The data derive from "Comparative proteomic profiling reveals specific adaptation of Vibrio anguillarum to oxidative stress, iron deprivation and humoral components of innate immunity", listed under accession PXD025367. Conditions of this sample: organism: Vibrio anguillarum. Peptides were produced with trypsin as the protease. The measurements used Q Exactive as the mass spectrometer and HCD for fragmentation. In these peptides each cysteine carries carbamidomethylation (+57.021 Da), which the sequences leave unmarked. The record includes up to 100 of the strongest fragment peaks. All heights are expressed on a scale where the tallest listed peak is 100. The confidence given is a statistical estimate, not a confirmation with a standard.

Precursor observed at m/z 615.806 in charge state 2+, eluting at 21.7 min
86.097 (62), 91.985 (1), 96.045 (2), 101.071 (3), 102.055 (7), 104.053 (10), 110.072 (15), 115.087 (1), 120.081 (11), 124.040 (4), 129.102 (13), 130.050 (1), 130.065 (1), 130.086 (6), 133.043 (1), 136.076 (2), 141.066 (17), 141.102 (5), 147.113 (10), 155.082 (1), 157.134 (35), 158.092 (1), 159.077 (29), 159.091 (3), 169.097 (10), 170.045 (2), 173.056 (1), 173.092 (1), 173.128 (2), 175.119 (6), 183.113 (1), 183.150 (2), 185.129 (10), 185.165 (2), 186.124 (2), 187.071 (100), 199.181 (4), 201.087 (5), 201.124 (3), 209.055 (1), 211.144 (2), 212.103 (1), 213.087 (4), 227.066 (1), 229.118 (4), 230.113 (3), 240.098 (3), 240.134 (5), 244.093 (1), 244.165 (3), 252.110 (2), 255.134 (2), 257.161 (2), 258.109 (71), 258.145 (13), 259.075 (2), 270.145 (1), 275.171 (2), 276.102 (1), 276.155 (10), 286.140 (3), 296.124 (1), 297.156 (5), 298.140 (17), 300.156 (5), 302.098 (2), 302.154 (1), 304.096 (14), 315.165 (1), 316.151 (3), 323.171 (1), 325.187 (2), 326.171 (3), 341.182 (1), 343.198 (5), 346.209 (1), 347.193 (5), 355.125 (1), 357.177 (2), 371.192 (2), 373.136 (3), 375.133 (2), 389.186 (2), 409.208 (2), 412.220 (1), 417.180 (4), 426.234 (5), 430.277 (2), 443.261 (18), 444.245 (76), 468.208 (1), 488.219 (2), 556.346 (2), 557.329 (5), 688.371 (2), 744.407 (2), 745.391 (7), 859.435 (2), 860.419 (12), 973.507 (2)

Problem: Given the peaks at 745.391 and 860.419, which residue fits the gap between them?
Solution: The gap equals 115.028 and corresponds to aspartate (D), which has a residue mass of 115.027.

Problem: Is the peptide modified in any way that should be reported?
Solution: Yes, it is modified: deamidation on Q11.

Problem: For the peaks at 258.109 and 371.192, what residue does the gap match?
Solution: Spacing 113.083 -> leucine or isoleucine (L/I), residue mass 113.084.

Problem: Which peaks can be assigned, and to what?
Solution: 187.07 b2; 444.25 y4; 258.11 b3; 86.10 immonium L/I; 157.13 internal-AI-CO; 159.08 a2; 298.14 internal-PAQ[Deamidated]; 304.10 internal-DGM; 258.15 y2-H2O; 129.10 y1-H2O; 860.42 y8; 104.05 immonium M; 169.10 internal-PA; 147.11 y1; 185.13 internal-AI; 276.16 y2; 745.39 y7; 102.06 immonium E; 130.09 y1-NH3; 557.33 y5; 343.20 a4; 347.19 y3; 426.23 y4-H2O; 300.16 internal-AID; 201.09 internal-EA; 141.10 internal-PA-CO; 417.18 internal-IDGM; 229.12 internal-ID; 286.14 internal-IDG; 201.12 internal-ID-CO; 240.10 b3-H2O; 230.11 a3; 183.15 internal-IP-CO; 357.18 internal-AIDG; 371.19 b4; 688.37 y6; 211.14 internal-IP; 973.51 y9; 173.06 internal-DG; 468.21 b5-H2O; 173.09 internal-EA-CO; 302.15 internal-GMI

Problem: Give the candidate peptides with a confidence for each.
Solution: GEAIDGMIPAQ[Deamidated]K
Assignment confidence: highly likely

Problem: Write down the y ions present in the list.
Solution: y1, y2, y3, y4, y5, y6, y7, y8 and y9.

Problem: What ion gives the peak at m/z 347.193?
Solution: m/z 347.193 is assigned as y3, that is, the last 3 residues (AQK), charge 1+.

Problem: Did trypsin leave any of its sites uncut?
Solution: None were missed.